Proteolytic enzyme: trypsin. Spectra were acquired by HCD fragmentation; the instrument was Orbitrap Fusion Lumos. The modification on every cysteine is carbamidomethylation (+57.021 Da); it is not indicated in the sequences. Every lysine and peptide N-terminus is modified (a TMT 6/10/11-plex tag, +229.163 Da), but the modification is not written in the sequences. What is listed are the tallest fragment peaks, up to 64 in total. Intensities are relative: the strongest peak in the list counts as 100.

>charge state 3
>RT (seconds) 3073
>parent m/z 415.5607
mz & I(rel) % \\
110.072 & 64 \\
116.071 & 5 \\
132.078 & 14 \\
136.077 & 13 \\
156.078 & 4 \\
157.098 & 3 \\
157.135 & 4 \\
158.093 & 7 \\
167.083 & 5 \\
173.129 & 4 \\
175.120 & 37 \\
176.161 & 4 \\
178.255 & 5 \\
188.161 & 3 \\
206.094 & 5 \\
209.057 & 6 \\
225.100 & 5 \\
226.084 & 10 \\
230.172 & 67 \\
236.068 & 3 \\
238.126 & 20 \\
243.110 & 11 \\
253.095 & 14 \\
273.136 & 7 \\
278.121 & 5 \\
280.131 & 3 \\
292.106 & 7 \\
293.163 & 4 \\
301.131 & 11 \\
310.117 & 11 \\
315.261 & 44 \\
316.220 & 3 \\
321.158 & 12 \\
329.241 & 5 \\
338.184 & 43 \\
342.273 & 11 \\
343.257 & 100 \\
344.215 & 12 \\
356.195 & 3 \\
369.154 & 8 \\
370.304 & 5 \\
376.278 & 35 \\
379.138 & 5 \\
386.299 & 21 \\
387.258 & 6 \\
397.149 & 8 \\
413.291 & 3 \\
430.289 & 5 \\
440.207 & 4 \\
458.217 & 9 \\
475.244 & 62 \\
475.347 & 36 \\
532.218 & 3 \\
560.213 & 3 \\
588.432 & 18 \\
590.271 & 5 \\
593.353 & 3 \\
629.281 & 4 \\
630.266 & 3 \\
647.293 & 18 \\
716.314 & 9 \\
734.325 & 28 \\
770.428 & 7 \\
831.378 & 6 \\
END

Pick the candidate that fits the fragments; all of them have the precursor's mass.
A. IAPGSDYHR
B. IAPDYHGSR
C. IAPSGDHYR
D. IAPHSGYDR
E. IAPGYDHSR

Candidate C, IAPSGDHYR. Matched b and y ions per candidate: 8 for A, 4 for B, 10 for C, 4 for D and 4 for E.

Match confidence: confident, 99%
Labelled peaks: 110.072 -> imm(H), 136.077 -> imm(Y), 158.093 -> y1-NH3, 175.120 -> y1, 225.100 -> internal DH-CO, 230.172 -> intact tag, 238.126 -> y3 2+, 253.095 -> internal DH, 273.136 -> internal HY-CO, 301.131 -> internal HY, 310.117 -> internal GDH, 315.261 -> a1, 321.158 -> y2-NH3, 338.184 -> y2, 343.257 -> b1, 386.299 -> a2, 397.149 -> internal SGDH, 458.217 -> y3-NH3, 475.244 -> y3, 590.271 -> y4, 629.281 -> y5-H2O, 630.266 -> y5-NH3, 647.293 -> y5, 716.314 -> y6-H2O, 734.325 -> y6, 770.428 -> b6, 831.378 -> y7